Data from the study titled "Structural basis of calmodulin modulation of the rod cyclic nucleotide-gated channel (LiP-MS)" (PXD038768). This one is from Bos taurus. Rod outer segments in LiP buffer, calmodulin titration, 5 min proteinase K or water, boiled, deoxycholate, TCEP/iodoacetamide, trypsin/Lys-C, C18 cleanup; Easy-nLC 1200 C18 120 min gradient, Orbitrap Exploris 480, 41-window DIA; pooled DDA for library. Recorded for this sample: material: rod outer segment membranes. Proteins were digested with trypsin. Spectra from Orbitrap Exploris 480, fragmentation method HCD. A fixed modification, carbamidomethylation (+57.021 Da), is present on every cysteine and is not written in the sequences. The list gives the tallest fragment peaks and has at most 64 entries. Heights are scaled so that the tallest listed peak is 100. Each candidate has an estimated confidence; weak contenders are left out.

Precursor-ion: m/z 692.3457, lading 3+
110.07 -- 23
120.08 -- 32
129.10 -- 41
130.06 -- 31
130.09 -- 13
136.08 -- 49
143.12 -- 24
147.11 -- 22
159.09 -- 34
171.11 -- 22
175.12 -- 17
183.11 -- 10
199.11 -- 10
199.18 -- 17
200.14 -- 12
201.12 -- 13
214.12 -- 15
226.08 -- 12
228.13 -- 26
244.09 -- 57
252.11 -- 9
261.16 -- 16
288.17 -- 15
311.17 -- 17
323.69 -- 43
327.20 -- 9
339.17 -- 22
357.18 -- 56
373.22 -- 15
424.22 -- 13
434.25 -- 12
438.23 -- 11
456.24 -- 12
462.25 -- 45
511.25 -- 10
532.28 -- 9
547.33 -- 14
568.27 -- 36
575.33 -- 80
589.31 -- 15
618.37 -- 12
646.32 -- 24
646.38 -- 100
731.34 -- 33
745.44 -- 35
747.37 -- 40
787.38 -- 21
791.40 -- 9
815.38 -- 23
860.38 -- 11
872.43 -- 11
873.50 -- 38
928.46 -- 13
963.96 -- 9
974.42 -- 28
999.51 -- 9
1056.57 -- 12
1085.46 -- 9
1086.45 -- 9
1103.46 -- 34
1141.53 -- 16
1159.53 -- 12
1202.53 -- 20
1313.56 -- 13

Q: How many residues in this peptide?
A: Peptide length = 19 residues.

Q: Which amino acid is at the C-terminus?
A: Lysine (K)

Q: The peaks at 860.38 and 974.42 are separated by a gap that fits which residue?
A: Observed difference: 114.04. Matching residue: asparagine (N). Residue mass: 114.04.

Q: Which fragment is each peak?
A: imm. H 110.07; y1-H2O 129.10; y1-NH3 130.09; imm. Y 136.08; AV-CO internal 143.12; y1 147.11; AV internal 171.11; VQ-CO internal 200.14; EN-H2O internal 226.08; VQ internal 228.13; EN internal 244.09; b3 252.11; y2 261.16; b6(2+) 288.17; b7(2+) 323.69; VQV internal 327.20; QVE-H2O internal 339.17; QVE internal 357.18; b8(2+) 373.22; y3 424.22; a5 434.25; VQVE internal 456.24; b5 462.25; y4 511.25; a6 547.33; y5 568.27; b6 575.33; y6 731.34; b8 745.44; y7 860.38; b9 873.50; y8 974.42; y9-H2O 1085.46; y9 1103.46; y10 1202.53; y11-NH3 1313.56

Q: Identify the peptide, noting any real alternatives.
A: HGGPIIAVQVENEYGSYNK [almost certain]
Apparently also in the isolation window: SDQYGRVFTSWTGGGAAASR [z=3] - y1 175.12; y6 532.28; y7 589.31; y9 747.37; b10 1141.53